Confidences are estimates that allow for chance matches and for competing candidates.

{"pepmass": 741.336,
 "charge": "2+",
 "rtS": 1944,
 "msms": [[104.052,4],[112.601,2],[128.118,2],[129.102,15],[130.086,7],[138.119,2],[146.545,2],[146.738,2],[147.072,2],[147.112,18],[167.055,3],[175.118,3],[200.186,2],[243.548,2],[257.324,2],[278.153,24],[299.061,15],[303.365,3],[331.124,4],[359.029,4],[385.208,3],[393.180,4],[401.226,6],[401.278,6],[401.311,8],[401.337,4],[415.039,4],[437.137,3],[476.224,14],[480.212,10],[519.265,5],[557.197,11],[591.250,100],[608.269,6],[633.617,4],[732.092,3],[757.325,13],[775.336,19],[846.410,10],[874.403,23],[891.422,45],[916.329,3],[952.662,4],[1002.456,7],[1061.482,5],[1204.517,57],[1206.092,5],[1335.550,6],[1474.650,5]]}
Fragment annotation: y1 +K at 147.112; y2 +M at 278.153; y3 +D at 393.180; y4 +S at 480.212; y5 +Q at 608.269; y8 +PSV at 891.422; b3 +[Carbamidomethyl]-RFD at 476.224; b4 +D at 591.250; b6 +PS at 775.336; b7 +V at 874.403; b8 +Q at 1002.456; b10 +SD at 1204.517; b11 +M at 1335.550; y1-H2O at 129.102; y1-NH3 at 130.086; b6-H2O at 757.325; a7 at 846.410; int QSD at 331.124; Imm-M at 104.052
Peptide: [Carbamidomethyl]-RFDDPSVQSDMK (prob. 65%)

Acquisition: Sampled organism(s): Schistosoma mansoni. Conditions of this sample: material: esophageal fragment of adult worm; time: adult, 45 days after mouse infection. The protease here was trypsin. Note that the instrument was Q Exactive HF.